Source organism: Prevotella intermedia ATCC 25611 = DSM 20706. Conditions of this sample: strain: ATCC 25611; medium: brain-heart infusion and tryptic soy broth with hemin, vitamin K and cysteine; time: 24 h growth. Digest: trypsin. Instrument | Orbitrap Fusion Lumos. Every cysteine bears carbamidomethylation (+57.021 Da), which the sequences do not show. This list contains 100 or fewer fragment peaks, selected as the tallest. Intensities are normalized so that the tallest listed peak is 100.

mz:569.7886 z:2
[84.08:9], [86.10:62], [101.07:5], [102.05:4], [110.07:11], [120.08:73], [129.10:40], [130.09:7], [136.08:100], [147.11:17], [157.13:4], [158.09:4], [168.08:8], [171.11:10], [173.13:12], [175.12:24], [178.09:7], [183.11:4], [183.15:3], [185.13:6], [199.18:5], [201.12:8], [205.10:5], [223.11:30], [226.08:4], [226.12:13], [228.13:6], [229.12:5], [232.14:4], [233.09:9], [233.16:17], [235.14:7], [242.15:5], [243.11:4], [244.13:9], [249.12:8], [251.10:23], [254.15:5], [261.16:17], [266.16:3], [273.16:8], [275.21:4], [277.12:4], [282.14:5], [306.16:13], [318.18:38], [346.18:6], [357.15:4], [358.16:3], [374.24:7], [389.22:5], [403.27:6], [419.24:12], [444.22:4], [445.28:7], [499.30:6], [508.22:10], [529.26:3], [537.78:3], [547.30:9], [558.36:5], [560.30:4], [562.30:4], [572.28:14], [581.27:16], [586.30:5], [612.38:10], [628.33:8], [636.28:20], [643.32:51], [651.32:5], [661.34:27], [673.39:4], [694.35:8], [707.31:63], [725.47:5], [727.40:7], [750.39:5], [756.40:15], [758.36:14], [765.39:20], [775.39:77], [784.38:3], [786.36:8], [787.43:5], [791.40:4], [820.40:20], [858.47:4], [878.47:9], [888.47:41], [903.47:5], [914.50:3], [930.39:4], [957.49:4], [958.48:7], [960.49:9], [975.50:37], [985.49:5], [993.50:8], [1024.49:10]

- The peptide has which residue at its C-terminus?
  Arginine, i.e. R.

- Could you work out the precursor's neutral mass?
  1137.563 Da, i.e. (m/z − 1.00728) × 2.

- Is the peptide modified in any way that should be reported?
  Negative.

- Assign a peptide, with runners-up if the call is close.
  1) YSINNQLMR (confidence 99%)

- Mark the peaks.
  - y1 +R, 175.12
- y2 +M, 306.16
- y3 +L, 419.24
- y4 +Q, 547.30
- y5 +N, 661.34
- y6 +N, 775.39
- y7 +I, 888.47
- y8 +S, 975.50
- b2 +YS, 251.10
- y1-NH3, 158.09
- y6-NH3, 758.36
- y8-H2O, 957.49
- y8-NH3, 958.48
- b2-H2O, 233.09
- b3-H2O, 346.18
- a2, 223.11
- int NNQ, 357.15
- imm L/I, 86.10
- imm Q, 101.07
- imm Y, 136.08
Another precursor seems to contribute: LGFIAQEM[Oxidation]GR [z=2] - b2 171.11, y2 232.14, b3 318.18, y4 508.22, y5 636.28, y6 707.31, y7 820.40, y9 1024.49